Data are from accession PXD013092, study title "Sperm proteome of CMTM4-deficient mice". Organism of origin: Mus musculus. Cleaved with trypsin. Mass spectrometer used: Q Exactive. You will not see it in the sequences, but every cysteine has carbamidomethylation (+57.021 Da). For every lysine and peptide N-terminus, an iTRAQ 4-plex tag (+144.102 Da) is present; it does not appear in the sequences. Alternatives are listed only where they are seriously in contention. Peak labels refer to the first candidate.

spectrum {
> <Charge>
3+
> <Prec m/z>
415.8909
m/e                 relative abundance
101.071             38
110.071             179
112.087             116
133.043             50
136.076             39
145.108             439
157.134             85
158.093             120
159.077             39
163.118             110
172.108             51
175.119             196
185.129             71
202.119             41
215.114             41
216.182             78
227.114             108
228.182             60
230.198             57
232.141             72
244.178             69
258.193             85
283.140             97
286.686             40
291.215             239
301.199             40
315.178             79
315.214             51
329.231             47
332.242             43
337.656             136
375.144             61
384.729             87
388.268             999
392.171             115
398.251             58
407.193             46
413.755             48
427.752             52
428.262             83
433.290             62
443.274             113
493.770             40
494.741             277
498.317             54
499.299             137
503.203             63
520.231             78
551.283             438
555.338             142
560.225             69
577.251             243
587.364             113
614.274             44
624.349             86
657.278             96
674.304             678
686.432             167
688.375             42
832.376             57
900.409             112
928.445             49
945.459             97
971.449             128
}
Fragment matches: 388.268 (a3); 674.304 (y6); 145.108 (tag ion); 494.741 (y9^2); 577.251 (y5); 175.119 (y1); 555.338 (b4-NH3); 337.656 (y6^2); 971.449 (y9-NH3); 158.093 (y1-NH3); 112.087 (imm R-NH3); 392.171 (y3); 900.409 (y8-NH3); 283.140 (int(PGQ)); 657.278 (y6-NH3); 258.193 (b1); 315.178 (int(ASR)); 520.231 (y4); 232.141 (y2); 560.225 (y5-NH3); 503.203 (y4-NH3); 375.144 (y3-NH3); 398.251 (b3-H2O); 230.198 (a1); 427.752 (b7^2); 133.043 (imm C(cam)); 329.231 (b2); 407.193 (y7-NH3^2); 215.114 (y2-NH3); 286.686 (b4^2); 159.077 (int(AS)); 101.071 (imm Q)
Leading candidate: IASRPGQCGR
Conf.: very strong
Elemental formula: C47[13C]3H88N19[15N]O15S | Error: -1.7 ppm | Cleavages seen: 8 of 9 | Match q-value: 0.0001 | Organism: Mus musculus | Residues the ladder does not order: S3-R4